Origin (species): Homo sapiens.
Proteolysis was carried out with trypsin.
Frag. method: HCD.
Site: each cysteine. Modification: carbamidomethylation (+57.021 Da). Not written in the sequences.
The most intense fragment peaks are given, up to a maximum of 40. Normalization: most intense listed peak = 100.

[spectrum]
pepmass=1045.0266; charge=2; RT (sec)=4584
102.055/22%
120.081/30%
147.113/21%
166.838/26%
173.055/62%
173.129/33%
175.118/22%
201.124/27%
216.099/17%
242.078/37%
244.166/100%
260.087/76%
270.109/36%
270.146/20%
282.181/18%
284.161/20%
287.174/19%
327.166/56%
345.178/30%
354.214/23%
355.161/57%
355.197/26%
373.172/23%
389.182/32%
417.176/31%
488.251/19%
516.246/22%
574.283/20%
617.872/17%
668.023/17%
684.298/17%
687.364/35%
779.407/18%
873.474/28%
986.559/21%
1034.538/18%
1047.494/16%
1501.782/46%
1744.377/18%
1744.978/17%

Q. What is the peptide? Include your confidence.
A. [+43.0058]-ESLSQPGDFVLSVLSDQPK
Assignment confidence: 0.99

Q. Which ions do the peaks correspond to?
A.
  102.06 imm(E)
  120.08 imm(F)
  147.11 y1+
  173.06 b1+
  173.13 internal-SL-CO
  201.12 internal-SL
  216.10 internal-SQ
  242.08 b2-H2O+
  244.17 y2+
  260.09 b2+
  270.11 internal-PGD
  345.18 a3+
  354.21 y3-H2O+
  355.16 b3-H2O+
  355.20 y3-NH3+
  373.17 b3+
  417.18 internal-PGDF
  516.25 internal-PGDFV
  574.28 y5+
  687.36 y6+
  873.47 y8+
  986.56 y9+
  1501.78 y14+